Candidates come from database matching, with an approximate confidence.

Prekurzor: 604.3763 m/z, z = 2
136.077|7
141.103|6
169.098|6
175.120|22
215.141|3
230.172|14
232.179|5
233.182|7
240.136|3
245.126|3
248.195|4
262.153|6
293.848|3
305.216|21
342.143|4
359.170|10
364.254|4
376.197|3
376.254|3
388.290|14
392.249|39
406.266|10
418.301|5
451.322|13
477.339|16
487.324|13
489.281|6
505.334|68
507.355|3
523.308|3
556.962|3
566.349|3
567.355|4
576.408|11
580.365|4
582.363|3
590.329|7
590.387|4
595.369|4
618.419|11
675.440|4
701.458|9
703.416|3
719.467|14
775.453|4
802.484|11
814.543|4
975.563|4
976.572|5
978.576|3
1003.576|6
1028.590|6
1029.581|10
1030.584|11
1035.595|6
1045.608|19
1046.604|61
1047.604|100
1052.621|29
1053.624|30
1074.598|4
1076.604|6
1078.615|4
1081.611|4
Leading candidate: [TMTpro]-TVLTLNSR 99%
Elemental formula: C46[13C]7H95N13[15N]2O16 | Precursor mass error: +10.2 ppm | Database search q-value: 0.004 | From protein: Activating molecule in BECN1-regulated autophagy protein 1 (Ambra1, A2AH22) | Observed mass: 1206.738 Da | Order not shown by the fragments: none
Marked peaks:
- 175.120: y1
- 245.126: y2-NH3
- 262.153: y2
- 305.216: cleaved tag
- 359.170: y3-NH3
- 376.197: y3
- 406.266: b1
- 477.339: a2
- 487.324: b2-H2O
- 489.281: y4
- 505.334: b2
- 590.329: y5
- 595.369: precursor-H2O++
- 618.419: b3
- 701.458: b4-H2O
- 703.416: y6
- 719.467: b4
- 802.484: y7
- 814.543: b5-H2O

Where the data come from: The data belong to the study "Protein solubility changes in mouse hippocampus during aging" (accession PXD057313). The analysed material came from Mus musculus. Conditions of this sample: run type: fraction series; material: hippocampus; fraction: 6. Proteolytic enzyme: trypsin. The mass spectrometer used was Orbitrap Exploris 480, with HCD as the fragmentation method.